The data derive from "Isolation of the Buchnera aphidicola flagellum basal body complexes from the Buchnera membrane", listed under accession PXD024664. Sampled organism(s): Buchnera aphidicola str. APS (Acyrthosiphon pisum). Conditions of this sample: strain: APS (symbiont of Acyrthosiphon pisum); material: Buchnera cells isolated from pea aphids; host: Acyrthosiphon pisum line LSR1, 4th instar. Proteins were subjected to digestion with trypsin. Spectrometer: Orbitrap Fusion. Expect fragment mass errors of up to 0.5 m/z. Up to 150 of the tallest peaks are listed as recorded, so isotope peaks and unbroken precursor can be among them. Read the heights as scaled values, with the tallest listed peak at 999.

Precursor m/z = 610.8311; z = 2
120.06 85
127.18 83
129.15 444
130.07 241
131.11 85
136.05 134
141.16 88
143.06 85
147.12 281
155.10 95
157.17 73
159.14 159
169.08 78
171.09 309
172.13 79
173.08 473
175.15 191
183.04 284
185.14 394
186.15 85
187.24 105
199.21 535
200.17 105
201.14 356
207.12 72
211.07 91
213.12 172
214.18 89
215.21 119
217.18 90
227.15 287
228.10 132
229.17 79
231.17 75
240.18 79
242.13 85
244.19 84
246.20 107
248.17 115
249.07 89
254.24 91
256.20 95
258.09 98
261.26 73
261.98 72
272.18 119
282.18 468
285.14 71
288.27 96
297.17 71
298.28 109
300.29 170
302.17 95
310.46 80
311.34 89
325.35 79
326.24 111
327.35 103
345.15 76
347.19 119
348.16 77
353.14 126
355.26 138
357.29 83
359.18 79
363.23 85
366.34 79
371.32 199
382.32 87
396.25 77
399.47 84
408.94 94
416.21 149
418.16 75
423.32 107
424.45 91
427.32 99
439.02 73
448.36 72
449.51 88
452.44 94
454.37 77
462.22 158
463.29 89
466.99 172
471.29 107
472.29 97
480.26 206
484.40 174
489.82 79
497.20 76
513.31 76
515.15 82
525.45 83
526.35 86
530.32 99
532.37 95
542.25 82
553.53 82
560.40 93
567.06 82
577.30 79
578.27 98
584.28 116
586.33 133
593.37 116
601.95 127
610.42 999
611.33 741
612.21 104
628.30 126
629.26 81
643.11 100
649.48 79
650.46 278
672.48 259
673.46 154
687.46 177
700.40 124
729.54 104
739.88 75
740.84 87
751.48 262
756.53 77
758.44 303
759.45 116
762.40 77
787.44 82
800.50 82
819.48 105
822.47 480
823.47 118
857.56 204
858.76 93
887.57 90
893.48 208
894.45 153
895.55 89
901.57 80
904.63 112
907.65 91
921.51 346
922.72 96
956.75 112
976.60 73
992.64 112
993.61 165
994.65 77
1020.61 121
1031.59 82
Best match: VTVVATGIGM[Oxidation]EK, 0.99
Mods: oxidation on M10
Calculated monoisotopic mass: 1219.6482 Da
Fragment ions: y1 (147.12), y3 (423.32), y4 (480.26), y5 (593.37), y6 (650.46), y7 (751.48), y8 (822.47), y9 (921.51), y10 (1020.61), b2 (201.14), b3 (300.29), y1-H2O (129.15), y4-H2O (462.22), b3-H2O (282.18), a2 (173.08), a3 (272.18), a4 (371.32), p-H2O++ (601.95), y8 isotope (823.47)